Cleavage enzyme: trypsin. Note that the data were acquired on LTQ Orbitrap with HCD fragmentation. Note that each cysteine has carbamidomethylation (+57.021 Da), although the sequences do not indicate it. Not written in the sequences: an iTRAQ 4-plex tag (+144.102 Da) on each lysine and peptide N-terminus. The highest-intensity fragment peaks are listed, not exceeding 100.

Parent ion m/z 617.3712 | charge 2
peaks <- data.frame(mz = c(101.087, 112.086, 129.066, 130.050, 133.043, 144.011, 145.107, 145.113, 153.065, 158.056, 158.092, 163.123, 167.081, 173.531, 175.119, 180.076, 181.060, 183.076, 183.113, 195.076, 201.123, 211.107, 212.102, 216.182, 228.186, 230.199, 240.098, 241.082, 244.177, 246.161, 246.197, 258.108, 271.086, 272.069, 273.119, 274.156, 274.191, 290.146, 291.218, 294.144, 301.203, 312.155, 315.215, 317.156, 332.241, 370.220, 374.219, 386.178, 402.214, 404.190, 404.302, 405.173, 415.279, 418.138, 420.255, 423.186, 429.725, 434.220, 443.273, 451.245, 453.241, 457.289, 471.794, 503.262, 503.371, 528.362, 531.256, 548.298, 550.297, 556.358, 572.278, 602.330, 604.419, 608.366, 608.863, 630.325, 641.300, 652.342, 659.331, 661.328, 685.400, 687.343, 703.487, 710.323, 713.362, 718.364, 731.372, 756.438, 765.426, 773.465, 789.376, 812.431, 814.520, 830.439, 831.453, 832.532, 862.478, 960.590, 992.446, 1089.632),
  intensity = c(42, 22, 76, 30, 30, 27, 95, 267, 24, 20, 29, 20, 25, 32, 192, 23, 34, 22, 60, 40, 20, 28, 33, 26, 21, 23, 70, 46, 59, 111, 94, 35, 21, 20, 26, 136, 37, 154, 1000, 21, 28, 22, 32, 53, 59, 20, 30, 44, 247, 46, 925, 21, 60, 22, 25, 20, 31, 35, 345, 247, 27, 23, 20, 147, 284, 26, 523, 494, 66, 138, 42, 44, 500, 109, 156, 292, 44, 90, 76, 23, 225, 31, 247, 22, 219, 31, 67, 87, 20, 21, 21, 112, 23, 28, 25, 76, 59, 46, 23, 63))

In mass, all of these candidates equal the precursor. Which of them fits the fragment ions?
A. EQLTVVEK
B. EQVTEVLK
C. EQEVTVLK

EQEVTVLK, choice C. Counting the matched b and y ions gives 6 for A, 10 for B and 13 for C.

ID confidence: 0.99
Interpreted peaks: int. VT-H2O = 183.11 | int. VT = 201.12 | int. QE-H2O = 240.10 | a1 = 246.16 | int. QE = 258.11 | b1 = 274.16 | y1-NH3 = 274.19 | y1 = 291.22 | a2 = 374.22 | b2 = 402.21 | y2 = 404.30 | y7-H2O++ = 471.79 | a3 = 503.26 | y3 = 503.37 | b3 = 531.26 | a4 = 602.33 | y4 = 604.42 | parent-H2O++ = 608.37 | parent-NH3++ = 608.86 | b4 = 630.33 | y5 = 703.49 | b5-H2O = 713.36 | b5 = 731.37 | b6-H2O = 812.43 | y6-H2O = 814.52 | b6 = 830.44 | y6 = 832.53 | y7 = 960.59